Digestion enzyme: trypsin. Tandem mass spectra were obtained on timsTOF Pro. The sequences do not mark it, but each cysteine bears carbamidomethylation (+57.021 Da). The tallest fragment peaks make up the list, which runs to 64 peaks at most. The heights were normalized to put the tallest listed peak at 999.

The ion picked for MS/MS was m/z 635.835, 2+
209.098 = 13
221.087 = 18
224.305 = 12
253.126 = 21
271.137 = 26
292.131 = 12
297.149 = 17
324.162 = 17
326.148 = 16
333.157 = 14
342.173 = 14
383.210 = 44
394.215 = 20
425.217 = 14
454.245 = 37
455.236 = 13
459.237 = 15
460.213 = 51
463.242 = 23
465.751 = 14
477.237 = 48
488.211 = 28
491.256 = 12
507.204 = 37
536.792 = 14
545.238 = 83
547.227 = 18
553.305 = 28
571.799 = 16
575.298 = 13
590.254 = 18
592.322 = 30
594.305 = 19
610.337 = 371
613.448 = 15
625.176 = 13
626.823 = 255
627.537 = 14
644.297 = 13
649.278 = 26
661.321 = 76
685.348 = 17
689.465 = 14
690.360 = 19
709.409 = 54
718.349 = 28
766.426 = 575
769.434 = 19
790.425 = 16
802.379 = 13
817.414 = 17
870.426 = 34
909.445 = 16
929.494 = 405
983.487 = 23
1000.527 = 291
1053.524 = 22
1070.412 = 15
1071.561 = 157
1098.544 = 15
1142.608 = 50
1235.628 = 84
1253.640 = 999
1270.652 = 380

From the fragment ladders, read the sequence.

The precursor m/z of 635.835 at charge 2+ translates to a neutral mass of 1269.655 Da.

y series, read from the C-terminus, beginning at water plus a proton (19.018):
y? 383.210: +364.192 = a stretch of undetermined residues
y? 454.245: +71.035 = A
y? 610.337: +156.092 = a gap that fits R, or G + V (order open)
y? 709.409: +99.072 = V
y? 766.426: +57.017 = G
y? 929.494: +163.068 = Y
y? 1000.527: +71.033 = A
y? 1071.561: +71.034 = A
y? 1142.608: +71.047 = A
From the last y ion up to MH+: 128.05 = Q

b ions, from the N-terminus, starting at a proton (1.007):
b? 271.137: +270.130 = a gap that fits N + R (order open)
b? 342.173: +71.036 = A
b? 661.321: +319.148 = a gap that fits R + Y (order open)
b? 718.349: +57.028 = G
b? 817.414: +99.065 = V

What the steps support is QAAAYGVGVA(364.192 Da); they leave the rest open.

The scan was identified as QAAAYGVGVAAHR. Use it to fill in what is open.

- AHR: calculated 364.197, observed 364.192
The peptide's calculated mass is 1269.658 Da.

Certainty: 0.99
Annotated peaks:
m/z 383.210: y3
m/z 454.245: y4
m/z 610.337: y6
m/z 709.409: y7
m/z 766.426: y8
m/z 929.494: y9
m/z 1000.527: y10
m/z 1071.561: y11
m/z 1142.608: y12
m/z 571.799: y12++
m/z 271.137: b3
m/z 342.173: b4
m/z 661.321: b7
m/z 718.349: b8
m/z 817.414: b9
m/z 983.487: y10-NH3
m/z 253.126: b3-H2O
m/z 324.162: b4-H2O
m/z 488.211: b5-NH3
m/z 545.238: b6-NH3
m/z 644.297: b7-NH3
m/z 870.426: b10-H2O
m/z 626.823: prec-H2O++
m/z 1270.652: prec